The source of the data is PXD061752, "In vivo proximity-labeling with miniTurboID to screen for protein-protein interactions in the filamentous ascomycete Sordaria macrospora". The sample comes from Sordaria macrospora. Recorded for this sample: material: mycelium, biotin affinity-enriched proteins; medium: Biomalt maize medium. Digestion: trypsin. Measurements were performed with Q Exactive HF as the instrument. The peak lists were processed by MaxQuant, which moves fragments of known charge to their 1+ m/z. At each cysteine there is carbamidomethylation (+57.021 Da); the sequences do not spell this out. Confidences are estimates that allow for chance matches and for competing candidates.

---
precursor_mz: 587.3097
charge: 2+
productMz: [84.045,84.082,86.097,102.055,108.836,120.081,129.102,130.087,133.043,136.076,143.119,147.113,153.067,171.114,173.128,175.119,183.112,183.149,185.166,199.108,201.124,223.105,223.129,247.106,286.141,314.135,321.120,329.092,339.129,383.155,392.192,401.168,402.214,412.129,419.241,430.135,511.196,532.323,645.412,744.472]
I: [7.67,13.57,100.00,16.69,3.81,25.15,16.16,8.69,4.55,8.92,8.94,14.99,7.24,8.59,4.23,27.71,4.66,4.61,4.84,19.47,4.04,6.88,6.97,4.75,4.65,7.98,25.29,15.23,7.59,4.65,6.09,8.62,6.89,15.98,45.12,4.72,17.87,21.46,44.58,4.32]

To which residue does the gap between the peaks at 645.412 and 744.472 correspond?
Taking the difference yields 99.060, in agreement with valine (V), residue mass 99.068.

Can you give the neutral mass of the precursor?
The expression (m/z − 1.00728) × 2 evaluates to 1172.605 Da.

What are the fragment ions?
175.119 (y(1)+ +R); 419.241 (y(3)+ +PF); 532.323 (y(4)+ +I); 645.412 (y(5)+ +I); 744.472 (y(6)+ +V); 329.092 (b(3)+ +(pyro)-QGC); 430.135 (b(4)+ +T); 402.214 (y(3)-NH3+); 412.129 (b(4)-H2O+); 511.196 (b(5)-H2O+); 84.045 (a(1)+); 173.128 (internal TV-CO); 183.112 (internal TV-H2O); 201.124 (internal TV); 86.097 (L/I immonium); 120.081 (F immonium); 133.043 (C(cam) immonium)

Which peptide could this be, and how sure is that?
(pyro)-QGCTVIIPFR, probability 99%

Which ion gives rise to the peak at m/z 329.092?
Peak m/z 329.092 -> b(3)+: the first 3 residues (QGC), charge 1+.